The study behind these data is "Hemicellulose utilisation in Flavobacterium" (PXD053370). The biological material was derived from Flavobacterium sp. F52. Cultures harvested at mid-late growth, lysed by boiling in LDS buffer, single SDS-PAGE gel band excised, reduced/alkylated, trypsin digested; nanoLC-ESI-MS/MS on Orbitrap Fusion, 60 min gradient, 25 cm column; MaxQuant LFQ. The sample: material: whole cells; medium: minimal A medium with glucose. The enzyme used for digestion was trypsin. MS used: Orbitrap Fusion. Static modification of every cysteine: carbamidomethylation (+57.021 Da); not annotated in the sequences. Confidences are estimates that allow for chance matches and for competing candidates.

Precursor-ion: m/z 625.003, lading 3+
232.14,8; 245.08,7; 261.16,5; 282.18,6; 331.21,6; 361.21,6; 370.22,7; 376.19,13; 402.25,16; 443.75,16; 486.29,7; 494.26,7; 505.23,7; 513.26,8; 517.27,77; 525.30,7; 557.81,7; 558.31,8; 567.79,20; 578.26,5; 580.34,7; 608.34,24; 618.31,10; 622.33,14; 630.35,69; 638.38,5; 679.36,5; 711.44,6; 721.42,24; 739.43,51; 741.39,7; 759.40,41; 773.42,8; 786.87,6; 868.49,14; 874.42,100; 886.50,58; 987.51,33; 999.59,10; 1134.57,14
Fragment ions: [(232.14, "y2 +GR"), (331.21, "y3 +V"), (402.25, "y4 +A"), (517.27, "y5 +D"), (630.35, "y6 +I"), (759.40, "y7 +E"), (874.42, "y8 +D"), (987.51, "y9 +I"), (494.26, "y9^2"), (1134.57, "y10 +F"), (567.79, "y10^2"), (513.26, "b5"), (739.43, "b7 +II"), (370.22, "b7^2"), (886.50, "b8 +F"), (443.75, "b8^2"), (999.59, "b9 +I"), (557.81, "b10^2 +D"), (622.33, "b11^2 +E"), (741.39, "y7-H2O"), (608.34, "b6-H2O"), (721.42, "b7-H2O"), (361.21, "b7-H2O^2"), (868.49, "b8-H2O"), (711.44, "a7"), (282.18, "internal-PAI"), (376.19, "internal-FID"), (505.23, "internal-FIDE"), (558.31, "b10^2 M+1")]
Possible identities:
* EKSPAIIFIDEIDAVGR	99%
PTMs: none; Elemental formula: C84H137N21O27; Calculated monoisotopic mass: 1871.9993 Da; Order not fixed by the main ion series: E1-A5, G16-R17